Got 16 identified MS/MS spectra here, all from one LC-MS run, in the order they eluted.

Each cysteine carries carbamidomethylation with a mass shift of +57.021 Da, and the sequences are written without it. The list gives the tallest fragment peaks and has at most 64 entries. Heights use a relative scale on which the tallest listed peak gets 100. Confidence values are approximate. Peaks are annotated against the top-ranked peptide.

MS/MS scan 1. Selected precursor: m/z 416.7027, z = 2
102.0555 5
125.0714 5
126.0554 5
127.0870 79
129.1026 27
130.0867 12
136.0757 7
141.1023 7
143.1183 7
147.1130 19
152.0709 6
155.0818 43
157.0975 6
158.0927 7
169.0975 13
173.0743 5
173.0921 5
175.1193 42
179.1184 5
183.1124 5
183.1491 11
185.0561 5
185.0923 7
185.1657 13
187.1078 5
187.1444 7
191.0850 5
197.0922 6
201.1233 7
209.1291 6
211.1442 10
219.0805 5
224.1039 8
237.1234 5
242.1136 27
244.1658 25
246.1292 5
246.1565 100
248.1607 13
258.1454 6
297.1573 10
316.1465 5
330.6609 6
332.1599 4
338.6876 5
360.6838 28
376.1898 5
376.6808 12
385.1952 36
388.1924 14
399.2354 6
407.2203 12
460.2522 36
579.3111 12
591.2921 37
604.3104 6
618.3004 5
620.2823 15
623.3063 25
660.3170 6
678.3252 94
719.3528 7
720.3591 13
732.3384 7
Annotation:
y1	175.1193
y2	246.1565
y4	460.2522
y5	591.2921
y6	678.3252
y7²⁺	388.1924
b2	155.0818
b3	242.1136
y1-NH3	158.0927
y6-H2O	660.3170
y6-H2O²⁺	330.6609
b3-H2O	224.1039
a2	127.0870
int. PS-CO	157.0975
int. PS	185.0923
int. SM-CO	191.0850
int. SM	219.0805
Possible identities:
1. GPSMVDAR: 0.99
PTMs: none
Matched intensity: 53%

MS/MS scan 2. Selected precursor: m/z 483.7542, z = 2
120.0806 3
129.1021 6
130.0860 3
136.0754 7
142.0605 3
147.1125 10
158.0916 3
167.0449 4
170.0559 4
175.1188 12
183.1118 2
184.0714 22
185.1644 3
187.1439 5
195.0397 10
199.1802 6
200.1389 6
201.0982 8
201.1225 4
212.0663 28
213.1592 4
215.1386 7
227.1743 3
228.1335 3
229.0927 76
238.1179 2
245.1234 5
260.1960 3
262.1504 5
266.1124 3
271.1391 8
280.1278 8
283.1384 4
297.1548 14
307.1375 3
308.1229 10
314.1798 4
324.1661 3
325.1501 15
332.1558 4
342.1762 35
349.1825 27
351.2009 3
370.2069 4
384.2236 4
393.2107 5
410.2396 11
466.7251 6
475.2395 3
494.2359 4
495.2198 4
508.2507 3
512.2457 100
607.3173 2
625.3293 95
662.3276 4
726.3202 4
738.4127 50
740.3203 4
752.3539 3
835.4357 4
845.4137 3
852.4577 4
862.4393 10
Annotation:
y1	175.1188
y2	262.1504
y3	349.1825
y4	512.2457
y5	625.3293
y6	738.4127
y7	852.4577
b2	229.0927
b3	342.1762
y1-NH3	158.0916
y2-NH3	245.1234
y3-NH3	332.1558
y4-H2O	494.2359
y4-NH3	495.2198
y5-H2O	607.3173
y7-NH3	835.4357
b2-NH3	212.0663
b3-H2O	324.1661
b3-NH3	325.1501
a2	201.0982
a3	314.1798
precursor-NH3²⁺	475.2395
int. LL-CO	199.1802
int. NL-CO	200.1389
int. LL	227.1743
int. NL	228.1335
imm Y	136.0754
Possible identities:
1. NNLLYSSR: 0.99
PTMs: none
Matched intensity: 71%

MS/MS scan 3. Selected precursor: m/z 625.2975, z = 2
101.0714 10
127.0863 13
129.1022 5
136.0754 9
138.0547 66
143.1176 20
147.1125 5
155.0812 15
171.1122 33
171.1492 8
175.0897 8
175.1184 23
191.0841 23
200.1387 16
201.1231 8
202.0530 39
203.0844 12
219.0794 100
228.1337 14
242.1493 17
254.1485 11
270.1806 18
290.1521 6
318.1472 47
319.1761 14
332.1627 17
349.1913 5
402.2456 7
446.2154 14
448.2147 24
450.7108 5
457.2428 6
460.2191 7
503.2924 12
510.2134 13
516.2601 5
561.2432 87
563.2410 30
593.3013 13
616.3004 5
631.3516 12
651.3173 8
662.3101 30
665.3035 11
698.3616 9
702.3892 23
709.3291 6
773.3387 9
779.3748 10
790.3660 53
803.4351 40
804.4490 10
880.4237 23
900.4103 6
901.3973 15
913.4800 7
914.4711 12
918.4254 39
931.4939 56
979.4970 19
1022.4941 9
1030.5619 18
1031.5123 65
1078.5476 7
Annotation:
y1	175.1184
y3	319.1761
y4	448.2147
y5	563.2410
y6	662.3101
y7	790.3660
y8	918.4254
y9	1031.5123
y9²⁺	516.2601
b2	219.0794
b3	332.1627
b4	460.2191
y7-NH3	773.3387
y8-H2O	900.4103
y8-NH3	901.3973
y8-H2O²⁺	450.7108
b2-CH4SO	155.0812
a2	191.0841
imm Q	101.0714
Possible identities:
1. AM(ox)LQQVDEGSR: 0.99
PTMs: oxidation on M2
Matched intensity: 38%
Looks chimeric with: M(ox)AVQTAQTGGLR (2+, m/z 624.82): b3 318.1472, y4 402.2456, y5 503.2924, y6 631.3516, y7 702.3892, y8 803.4351, y9 931.4939, y10 1030.5619

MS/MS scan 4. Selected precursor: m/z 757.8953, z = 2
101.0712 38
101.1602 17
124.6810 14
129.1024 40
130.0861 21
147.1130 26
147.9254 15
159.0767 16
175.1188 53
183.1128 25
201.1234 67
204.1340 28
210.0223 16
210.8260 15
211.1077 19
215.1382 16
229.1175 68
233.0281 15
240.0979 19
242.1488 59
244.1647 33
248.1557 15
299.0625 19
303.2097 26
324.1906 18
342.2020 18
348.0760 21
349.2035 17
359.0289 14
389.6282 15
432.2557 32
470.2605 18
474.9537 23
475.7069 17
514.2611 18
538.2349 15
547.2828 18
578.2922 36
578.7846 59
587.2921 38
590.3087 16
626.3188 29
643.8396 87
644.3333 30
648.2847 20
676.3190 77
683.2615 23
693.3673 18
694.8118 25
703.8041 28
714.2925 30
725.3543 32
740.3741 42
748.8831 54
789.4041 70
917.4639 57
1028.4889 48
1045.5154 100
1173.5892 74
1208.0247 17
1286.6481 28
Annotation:
y1	175.1188
y2	303.2097
y3	432.2557
y4	547.2828
y5	676.3190
y6	789.4041
y7	917.4639
y8	1045.5154
y9	1173.5892
y9²⁺	587.2921
y10	1286.6481
y10²⁺	643.8396
y11²⁺	693.3673
b2	229.1175
b3	342.2020
b4	470.2605
y8-NH3	1028.4889
y8-H2O²⁺	514.2611
y9-H2O²⁺	578.2922
y9-NH3²⁺	578.7846
b2-H2O	211.1077
b3-H2O	324.1906
a2	201.1234
precursor-H2O²⁺	748.8831
int. LQ	242.1488
imm Q	101.0712
Possible identities:
1. EVLQQQIEDEKR: 0.99
PTMs: none
Matched intensity: 61%

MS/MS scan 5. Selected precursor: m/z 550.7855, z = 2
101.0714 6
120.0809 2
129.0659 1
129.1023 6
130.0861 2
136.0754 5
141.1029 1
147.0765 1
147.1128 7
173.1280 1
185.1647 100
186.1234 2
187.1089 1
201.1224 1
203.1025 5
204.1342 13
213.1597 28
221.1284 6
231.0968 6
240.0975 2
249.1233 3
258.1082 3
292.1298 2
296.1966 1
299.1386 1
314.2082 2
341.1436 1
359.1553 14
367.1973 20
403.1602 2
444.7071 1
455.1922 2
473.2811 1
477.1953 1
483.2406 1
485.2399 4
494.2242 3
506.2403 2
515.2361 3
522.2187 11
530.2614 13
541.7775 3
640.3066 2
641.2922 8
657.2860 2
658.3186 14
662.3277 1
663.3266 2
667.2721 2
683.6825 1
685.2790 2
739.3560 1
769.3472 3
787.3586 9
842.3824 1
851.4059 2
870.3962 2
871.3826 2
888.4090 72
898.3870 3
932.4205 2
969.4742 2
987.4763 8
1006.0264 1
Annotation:
y1	147.1128
y2	204.1342
y3	367.1973
y4	530.2614
y5	658.3186
y6	787.3586
y7	888.4090
y7²⁺	444.7071
y8	987.4763
b2	213.1597
b3	314.2082
y1-H2O	129.1023
y1-NH3	130.0861
y2-H2O	186.1234
y2-NH3	187.1089
y5-NH3	641.2922
y6-H2O	769.3472
y7-H2O	870.3962
y7-NH3	871.3826
y8-H2O	969.4742
y8-H2O²⁺	485.2399
b3-H2O	296.1966
a2	185.1647
precursor-H2O²⁺	541.7775
int. VT-CO	173.1280
int. VT	201.1224
int. TE-CO	203.1025
int. TE	231.0968
int. EQ-H2O	240.0975
int. EQ	258.1082
int. QY	292.1298
int. TEQ-H2O	341.1436
int. TEQ	359.1553
int. QYY	455.1922
int. TEQY	522.2187
imm Q	101.0714
imm Y	136.0754
Possible identities:
1. LVTEQYYGK: 0.99
PTMs: none
Matched intensity: 88%

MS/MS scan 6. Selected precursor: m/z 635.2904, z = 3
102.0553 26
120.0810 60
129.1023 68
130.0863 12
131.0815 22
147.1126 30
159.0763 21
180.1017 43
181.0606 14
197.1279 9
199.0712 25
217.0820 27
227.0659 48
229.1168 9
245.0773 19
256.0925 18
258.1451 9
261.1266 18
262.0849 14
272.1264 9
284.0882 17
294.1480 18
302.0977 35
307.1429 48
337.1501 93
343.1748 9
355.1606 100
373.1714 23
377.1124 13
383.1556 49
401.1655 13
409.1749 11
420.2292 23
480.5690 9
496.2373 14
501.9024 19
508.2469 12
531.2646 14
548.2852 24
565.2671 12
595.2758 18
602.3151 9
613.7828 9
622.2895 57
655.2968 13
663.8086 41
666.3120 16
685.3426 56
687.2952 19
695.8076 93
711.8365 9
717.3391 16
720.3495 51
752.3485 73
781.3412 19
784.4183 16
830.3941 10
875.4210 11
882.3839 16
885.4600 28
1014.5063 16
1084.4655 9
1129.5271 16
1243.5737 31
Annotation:
y1	147.1126
y2	307.1429
y3	420.2292
y4	548.2852
y5	685.3426
y5²⁺	343.1748
y6	784.4183
y7	885.4600
y8	1014.5063
y9	1129.5271
y9²⁺	565.2671
y10	1243.5737
y10²⁺	622.2895
y11²⁺	695.8076
y12²⁺	752.3485
y14²⁺	830.3941
b2	245.0773
b3	302.0977
b4	401.1655
y1-H2O	129.1023
y1-NH3	130.0863
y4-NH3	531.2646
y10-NH3²⁺	613.7828
y11-CH4SO²⁺	663.8086
y11-NH3²⁺	687.2952
y12-CH4SO²⁺	720.3495
b2-H2O	227.0659
b3-H2O	284.0882
b4-H2O	383.1556
b5-H2O	496.2373
a1	102.0553
a2	217.0820
a4	373.1714
int. IM(ox)	261.1266
int. M(ox)N	262.0849
int. M(ox)ND	377.1124
Possible identities:
1. EDGVIM(ox)NDETVHQLCK: 0.99
PTMs: oxidation on M6
Matched intensity: 63%

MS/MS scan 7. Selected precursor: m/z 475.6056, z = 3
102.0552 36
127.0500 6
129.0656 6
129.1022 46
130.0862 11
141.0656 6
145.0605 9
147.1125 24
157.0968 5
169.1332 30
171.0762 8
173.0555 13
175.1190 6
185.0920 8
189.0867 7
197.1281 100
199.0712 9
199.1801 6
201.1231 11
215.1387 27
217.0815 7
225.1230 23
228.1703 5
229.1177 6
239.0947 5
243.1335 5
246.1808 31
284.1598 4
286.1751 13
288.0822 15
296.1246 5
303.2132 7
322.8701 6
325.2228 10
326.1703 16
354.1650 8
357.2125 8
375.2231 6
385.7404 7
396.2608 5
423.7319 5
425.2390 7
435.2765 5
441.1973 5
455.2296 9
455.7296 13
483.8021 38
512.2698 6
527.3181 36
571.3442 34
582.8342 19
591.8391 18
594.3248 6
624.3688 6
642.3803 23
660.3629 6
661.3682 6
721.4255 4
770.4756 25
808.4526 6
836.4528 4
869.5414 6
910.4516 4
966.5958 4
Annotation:
y1	147.1125
y2	246.1808
y3	375.2231
y5	571.3442
y5²⁺	286.1751
y6	642.3803
y7	770.4756
y7²⁺	385.7404
y8	869.5414
y8²⁺	435.2765
y9	966.5958
y9²⁺	483.8021
y10²⁺	527.3181
y11²⁺	591.8391
b2	243.1335
y1-H2O	129.1022
y1-NH3	130.0862
y2-H2O	228.1703
y3-H2O	357.2125
y6-H2O	624.3688
y11-H2O²⁺	582.8342
b2-H2O	225.1230
b3-H2O	354.1650
b4-H2O	441.1973
b8-H2O	836.4528
a1	102.0552
a2	215.1387
int. SP-CO	157.0968
int. PV-CO	169.1332
int. SP	185.0920
int. ES-CO	189.0867
int. PV	197.1281
int. ES-H2O	199.0712
int. VE-CO	201.1231
int. ES	217.0815
int. VE	229.1177
int. SPV	284.1598
int. PVK	325.2228
int. PVE	326.1703
int. PVKA	396.2608
int. PVEV	425.2390
Possible identities:
1. ELESPVKAPVEVK: 0.99
PTMs: none
Matched intensity: 81%

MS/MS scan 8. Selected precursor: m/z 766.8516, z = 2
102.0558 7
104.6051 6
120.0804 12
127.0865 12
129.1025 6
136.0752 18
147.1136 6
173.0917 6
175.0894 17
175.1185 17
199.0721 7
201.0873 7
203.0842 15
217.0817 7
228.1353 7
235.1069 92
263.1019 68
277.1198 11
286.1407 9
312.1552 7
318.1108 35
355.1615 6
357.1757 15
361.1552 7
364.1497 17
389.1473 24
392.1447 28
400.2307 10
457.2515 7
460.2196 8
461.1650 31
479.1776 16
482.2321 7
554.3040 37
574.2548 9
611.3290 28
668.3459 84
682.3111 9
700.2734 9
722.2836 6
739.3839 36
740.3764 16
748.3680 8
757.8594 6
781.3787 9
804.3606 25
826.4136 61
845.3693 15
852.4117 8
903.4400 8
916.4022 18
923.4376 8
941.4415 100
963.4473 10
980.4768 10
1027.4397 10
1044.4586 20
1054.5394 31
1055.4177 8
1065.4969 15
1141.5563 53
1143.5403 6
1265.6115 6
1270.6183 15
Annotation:
y1	175.1185
y3	400.2307
y4	457.2515
y5	554.3040
y6	611.3290
y7	668.3459
y8	739.3839
y9	826.4136
y10	941.4415
y12	1141.5563
b2	263.1019
b3	392.1447
b4	479.1776
y10-H2O	923.4376
b4-H2O	461.1650
b5-H2O	574.2548
a2	235.1069
a3	364.1497
int. ES-H2O	199.0721
int. ES	217.0817
int. FE	277.1198
imm E	102.0558
imm F	120.0804
Possible identities:
1. DFESLDSAGGPGPQR: 0.99
PTMs: none
Matched intensity: 61%

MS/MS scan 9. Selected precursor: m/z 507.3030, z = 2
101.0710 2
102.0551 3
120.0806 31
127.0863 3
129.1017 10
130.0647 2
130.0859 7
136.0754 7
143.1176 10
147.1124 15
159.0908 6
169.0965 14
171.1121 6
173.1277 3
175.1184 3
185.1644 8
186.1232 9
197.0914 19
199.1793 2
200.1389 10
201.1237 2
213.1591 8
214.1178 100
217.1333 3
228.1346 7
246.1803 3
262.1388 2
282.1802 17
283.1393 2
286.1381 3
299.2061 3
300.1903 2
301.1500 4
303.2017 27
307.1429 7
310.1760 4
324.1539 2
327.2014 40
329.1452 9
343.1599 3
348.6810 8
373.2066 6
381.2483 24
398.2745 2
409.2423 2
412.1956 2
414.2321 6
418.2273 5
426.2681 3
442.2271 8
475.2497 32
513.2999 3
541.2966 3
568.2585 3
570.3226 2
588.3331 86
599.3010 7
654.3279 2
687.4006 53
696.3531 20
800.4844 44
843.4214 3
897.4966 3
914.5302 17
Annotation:
y1	147.1124
y2	246.1803
y3	303.2017
y4	418.2273
y5	475.2497
y6	588.3331
y7	687.4006
y8	800.4844
y9	914.5302
b2	214.1178
b3	327.2014
b4	426.2681
y1-H2O	129.1017
y1-NH3	130.0859
y6-H2O	570.3226
y9-NH3	897.4966
b2-NH3	197.0914
b3-NH3	310.1760
b4-NH3	409.2423
a2	186.1232
a3	299.2061
a4	398.2745
int. IG-CO	143.1176
int. IG	171.1121
int. LV-CO	185.1644
int. NL-CO	200.1389
int. LV	213.1591
int. NL	228.1346
int. IGD	286.1381
int. GDGV	329.1452
int. IGDG	343.1599
Possible identities:
1. VNLVIGDGVK: 0.99
PTMs: none
Matched intensity: 72%

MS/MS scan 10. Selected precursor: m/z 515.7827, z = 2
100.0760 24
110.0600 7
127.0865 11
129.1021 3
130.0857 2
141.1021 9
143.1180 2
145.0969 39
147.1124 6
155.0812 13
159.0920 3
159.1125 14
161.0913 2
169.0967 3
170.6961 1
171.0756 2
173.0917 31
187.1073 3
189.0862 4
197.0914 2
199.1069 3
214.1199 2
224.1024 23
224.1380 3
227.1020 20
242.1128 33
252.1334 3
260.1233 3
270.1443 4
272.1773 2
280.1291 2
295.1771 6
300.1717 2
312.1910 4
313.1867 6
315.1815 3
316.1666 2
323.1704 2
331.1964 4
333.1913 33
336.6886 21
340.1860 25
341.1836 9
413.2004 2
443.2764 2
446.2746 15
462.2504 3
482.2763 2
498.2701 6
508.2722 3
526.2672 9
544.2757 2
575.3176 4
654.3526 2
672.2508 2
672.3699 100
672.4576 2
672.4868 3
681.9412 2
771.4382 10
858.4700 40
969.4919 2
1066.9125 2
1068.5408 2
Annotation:
y1	147.1124
y2	333.1913
y3	446.2746
y4	575.3176
y5	672.3699
y5²⁺	336.6886
y6	771.4382
y7	858.4700
b2	173.0917
b3	260.1233
y1-H2O	129.1021
y1-NH3	130.0857
y2-H2O	315.1815
y2-NH3	316.1666
b2-H2O	155.0812
b3-H2O	242.1128
b4-H2O	341.1836
a2	145.0969
int. SV-CO	159.1125
int. TS-CO	161.0913
int. SV-H2O	169.0967
int. TS-H2O	171.0756
int. SV	187.1073
int. TS	189.0862
int. PE-CO	199.1069
int. PE	227.1020
int. IW-CO	272.1773
int. IW	300.1717
int. PEI	340.1860
int. SVPE	413.2004
int. PEIW	526.2672
imm W	159.0920
Possible identities:
1. ATSVPEIWK: 0.99
PTMs: none
Matched intensity: 75%

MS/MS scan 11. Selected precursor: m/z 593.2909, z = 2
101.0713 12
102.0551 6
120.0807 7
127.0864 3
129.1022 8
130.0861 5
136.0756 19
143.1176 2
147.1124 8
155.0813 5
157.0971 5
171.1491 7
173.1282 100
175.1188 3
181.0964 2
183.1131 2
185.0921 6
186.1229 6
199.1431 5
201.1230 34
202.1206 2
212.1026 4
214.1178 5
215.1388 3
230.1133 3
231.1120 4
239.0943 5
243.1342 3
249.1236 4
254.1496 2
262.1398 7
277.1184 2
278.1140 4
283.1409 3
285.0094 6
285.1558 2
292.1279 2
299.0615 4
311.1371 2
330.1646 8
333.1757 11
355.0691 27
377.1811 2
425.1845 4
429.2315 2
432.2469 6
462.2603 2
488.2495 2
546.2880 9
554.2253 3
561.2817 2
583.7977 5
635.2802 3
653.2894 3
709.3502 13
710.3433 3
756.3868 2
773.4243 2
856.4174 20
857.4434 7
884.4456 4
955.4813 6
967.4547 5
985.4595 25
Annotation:
y1	147.1124
y2	262.1398
y3	333.1757
y4	432.2469
y5	546.2880
y6	709.3502
y7	856.4174
y8	985.4595
b2	201.1230
b3	330.1646
y1-H2O	129.1022
y1-NH3	130.0861
y8-H2O	967.4547
b2-H2O	183.1131
a2	173.1282
int. NV-CO	186.1229
int. NV	214.1178
int. LE-CO	215.1388
int. LE	243.1342
int. EF-CO	249.1236
int. EF	277.1184
int. YN	278.1140
int. FY-CO	283.1409
int. NVA	285.1558
int. FY	311.1371
int. YNV	377.1811
int. FYN	425.1845
int. EFYN	554.2253
imm E	102.0551
imm F	120.0807
imm Y	136.0756
Possible identities:
1. SLEFYNVADK: 0.99
PTMs: none
Matched intensity: 68%

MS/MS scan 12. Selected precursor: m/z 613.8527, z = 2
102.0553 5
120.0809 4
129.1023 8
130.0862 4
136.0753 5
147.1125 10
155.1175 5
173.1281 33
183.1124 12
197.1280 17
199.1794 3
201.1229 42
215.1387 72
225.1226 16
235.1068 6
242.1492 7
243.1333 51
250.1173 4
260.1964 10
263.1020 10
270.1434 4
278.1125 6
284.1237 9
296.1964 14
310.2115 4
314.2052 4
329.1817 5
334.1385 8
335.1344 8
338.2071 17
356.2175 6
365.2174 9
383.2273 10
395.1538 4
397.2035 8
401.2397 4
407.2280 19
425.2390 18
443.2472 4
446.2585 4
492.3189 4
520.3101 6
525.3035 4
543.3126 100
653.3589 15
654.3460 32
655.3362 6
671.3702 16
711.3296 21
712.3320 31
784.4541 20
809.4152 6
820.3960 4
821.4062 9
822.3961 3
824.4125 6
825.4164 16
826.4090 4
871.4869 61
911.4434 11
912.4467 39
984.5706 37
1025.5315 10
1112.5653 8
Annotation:
y1	147.1125
y2	260.1964
y4	446.2585
y5	543.3126
y6	671.3702
y7	784.4541
y8	871.4869
y9	984.5706
b2	243.1333
b3	356.2175
b4	443.2472
y1-H2O	129.1023
y1-NH3	130.0862
y5-H2O	525.3035
y6-H2O	653.3589
y6-NH3	654.3460
b2-H2O	225.1226
b3-H2O	338.2071
b4-H2O	425.2390
a1	102.0553
a2	215.1387
int. IQ	242.1492
int. PGE	284.1237
int. SIQ	329.1817
Possible identities:
1. ELLSIQPGELK: 0.99
PTMs: none
Matched intensity: 55%
Looks chimeric with: LSISLGSSDFAK (2+, m/z 612.83): b2 201.1229, b3 314.2052, y3 365.2174, b4 401.2397, y7 711.3296, y8 824.4125, y9 911.4434

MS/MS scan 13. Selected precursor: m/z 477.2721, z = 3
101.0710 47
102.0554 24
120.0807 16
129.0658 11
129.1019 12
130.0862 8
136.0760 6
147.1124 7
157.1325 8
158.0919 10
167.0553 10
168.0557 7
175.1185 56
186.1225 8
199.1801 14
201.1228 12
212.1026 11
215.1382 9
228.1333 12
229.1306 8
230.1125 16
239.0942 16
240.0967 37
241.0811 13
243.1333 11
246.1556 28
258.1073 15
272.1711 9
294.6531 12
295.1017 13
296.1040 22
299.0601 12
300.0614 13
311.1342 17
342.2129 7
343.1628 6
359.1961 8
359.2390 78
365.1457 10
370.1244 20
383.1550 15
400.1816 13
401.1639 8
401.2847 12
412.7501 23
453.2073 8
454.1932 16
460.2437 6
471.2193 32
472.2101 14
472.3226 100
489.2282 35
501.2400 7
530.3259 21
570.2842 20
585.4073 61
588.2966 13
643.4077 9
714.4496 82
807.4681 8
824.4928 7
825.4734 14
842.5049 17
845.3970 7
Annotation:
y1	175.1185
y2	246.1556
y3	359.2390
y4	472.3226
y5	585.4073
y6	714.4496
y7	842.5049
b2	230.1125
b5	489.2282
b6	588.2966
b8	845.3970
y1-NH3	158.0919
y2-NH3	229.1306
y3-NH3	342.2129
y7-H2O	824.4928
y7-NH3	825.4734
y7-H2O²⁺	412.7501
b2-H2O	212.1026
b4-H2O	400.1816
b4-NH3	401.1639
b5-H2O	471.2193
b6-H2O	570.2842
a1	101.0710
int. EL-CO	215.1382
int. VQ	228.1333
int. QE-H2O	240.0967
int. EL	243.1333
int. QE	258.1073
imm E	102.0554
Possible identities:
1. QTSTAVQELILAR: 0.99
PTMs: none
Matched intensity: 66%

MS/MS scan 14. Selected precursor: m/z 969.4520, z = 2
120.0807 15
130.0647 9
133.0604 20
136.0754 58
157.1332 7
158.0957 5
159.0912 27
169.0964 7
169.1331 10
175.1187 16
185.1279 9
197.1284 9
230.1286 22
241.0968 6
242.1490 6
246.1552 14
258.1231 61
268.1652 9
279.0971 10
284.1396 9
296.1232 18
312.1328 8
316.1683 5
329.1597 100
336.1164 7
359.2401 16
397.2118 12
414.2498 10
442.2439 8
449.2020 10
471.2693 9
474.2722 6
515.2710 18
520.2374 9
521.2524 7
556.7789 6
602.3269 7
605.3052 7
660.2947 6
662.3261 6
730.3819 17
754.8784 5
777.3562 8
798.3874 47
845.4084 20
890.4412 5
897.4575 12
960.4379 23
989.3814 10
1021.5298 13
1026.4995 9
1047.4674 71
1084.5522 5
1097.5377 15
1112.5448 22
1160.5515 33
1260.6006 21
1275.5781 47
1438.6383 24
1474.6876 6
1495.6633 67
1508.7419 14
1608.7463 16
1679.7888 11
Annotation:
y1	175.1187
y2	246.1552
y3	359.2401
y5	602.3269
y6	730.3819
y7	845.4084
y8	960.4379
y9	1047.4674
y10	1160.5515
y11	1275.5781
y12	1438.6383
y13	1495.6633
y14	1608.7463
y15	1679.7888
b2	258.1231
b3	329.1597
b4	442.2439
b6	662.3261
b7	777.3562
b8	890.4412
a2	230.1286
a4	414.2498
int. AL-CO	157.1332
int. AL	185.1279
int. ALG	242.1490
int. YD	279.0971
int. GYD	336.1164
int. LGYD	449.2020
imm Y	136.0754
imm W	159.0912
Possible identities:
1. WAALGYDISDDQQDIAR with an M+1 precursor: 0.90
PTMs: none
Matched intensity: 65%

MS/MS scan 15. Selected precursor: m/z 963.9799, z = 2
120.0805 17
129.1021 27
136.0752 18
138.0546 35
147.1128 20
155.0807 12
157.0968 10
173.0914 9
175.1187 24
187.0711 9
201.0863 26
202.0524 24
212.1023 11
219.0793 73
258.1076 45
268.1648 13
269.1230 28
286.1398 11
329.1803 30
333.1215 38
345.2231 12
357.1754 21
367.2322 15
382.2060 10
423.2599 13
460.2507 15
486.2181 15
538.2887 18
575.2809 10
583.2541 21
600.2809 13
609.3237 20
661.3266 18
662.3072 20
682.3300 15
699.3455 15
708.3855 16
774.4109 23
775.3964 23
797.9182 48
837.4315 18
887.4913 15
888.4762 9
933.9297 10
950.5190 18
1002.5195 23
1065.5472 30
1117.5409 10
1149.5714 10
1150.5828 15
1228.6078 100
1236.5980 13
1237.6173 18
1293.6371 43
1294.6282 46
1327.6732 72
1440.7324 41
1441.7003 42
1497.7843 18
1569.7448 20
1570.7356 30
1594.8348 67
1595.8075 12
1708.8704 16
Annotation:
y1	147.1128
y3	423.2599
y4	538.2887
y5	609.3237
y6	708.3855
y7	837.4315
y8	950.5190
y9	1065.5472
y10	1228.6078
y11	1327.6732
y13	1497.7843
y14	1594.8348
y14²⁺	797.9182
y15	1708.8704
b2	219.0793
b3	333.1215
b6	600.2809
b7	699.3455
y1-H2O	129.1021
b2-CH4SO	155.0807
b3-CH4SO	269.1230
b6-NH3	583.2541
b7-NH3	682.3300
int. AD	187.0711
int. NP	212.1023
int. PGL	268.1648
int. VAD	286.1398
int. PGLV	367.2322
int. NPGL	382.2060
imm Y	136.0752
Possible identities:
1. AM(ox)NPGLVYDLEVADYIK: 0.99
PTMs: oxidation on M2
Matched intensity: 52%

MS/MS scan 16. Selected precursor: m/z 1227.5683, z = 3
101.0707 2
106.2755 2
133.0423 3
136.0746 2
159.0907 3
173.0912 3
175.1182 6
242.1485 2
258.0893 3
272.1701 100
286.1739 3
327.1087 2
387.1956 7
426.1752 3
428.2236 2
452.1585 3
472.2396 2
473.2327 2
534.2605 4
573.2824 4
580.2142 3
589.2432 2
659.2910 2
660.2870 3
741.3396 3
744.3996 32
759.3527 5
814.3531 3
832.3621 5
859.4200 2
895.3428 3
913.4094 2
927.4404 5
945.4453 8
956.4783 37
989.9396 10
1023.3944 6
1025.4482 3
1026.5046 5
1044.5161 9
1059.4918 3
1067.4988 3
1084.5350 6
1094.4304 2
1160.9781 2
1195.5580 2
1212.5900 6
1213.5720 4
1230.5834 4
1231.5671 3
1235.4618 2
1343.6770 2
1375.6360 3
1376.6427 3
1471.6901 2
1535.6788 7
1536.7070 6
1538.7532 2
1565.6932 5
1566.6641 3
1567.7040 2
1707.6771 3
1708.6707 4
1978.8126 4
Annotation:
y1	175.1182
y2	272.1701
y3	387.1956
y4	534.2605
y6	744.3996
y7	859.4200
y8	956.4783
y9	1084.5350
y10	1212.5900
y11	1375.6360
y12	1535.6788
y16²⁺	989.9396
y17²⁺	1025.4482
b2	173.0912
b3	286.1739
b5	472.2396
b6	573.2824
b9	832.3621
b10	945.4453
b11	1044.5161
b12	1230.5834
b13	1343.6770
y9-NH3	1067.4988
y10-NH3	1195.5580
y19-NH3²⁺	1160.9781
b9-H2O	814.3531
b10-H2O	927.4404
b11-H2O	1026.5046
int. LQ	242.1485
int. PC	258.0893
int. WLQ	428.2236
int. CYQ	452.1585
int. DPLF	473.2327
int. CYQQ	580.2142
imm Q	101.0707
imm C(cam)	133.0423
imm Y	136.0746
imm W	159.0907
y11 isotope	1376.6427
Possible identities:
1. TAIADTGSDLVWLQCAPCSVCYQQPDPLFDPR: 0.99
PTMs: only the fixed ones
Matched intensity: 80%

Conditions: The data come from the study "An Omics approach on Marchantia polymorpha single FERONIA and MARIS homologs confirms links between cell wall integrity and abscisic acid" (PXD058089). The biological material was derived from Marchantia polymorpha. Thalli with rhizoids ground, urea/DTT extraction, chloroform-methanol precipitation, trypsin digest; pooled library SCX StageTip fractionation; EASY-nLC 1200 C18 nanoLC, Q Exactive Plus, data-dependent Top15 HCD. Sample details: run type: fraction series; material: thallus with rhizoids; pooled conditions: Tak-1, Tak-2, Mpfer-1, Mpmri-1; extract: strong cation exchange fractionation; fraction: SCX fraction 5. Digestion enzyme: trypsin. Instrument: Q Exactive Plus, HCD.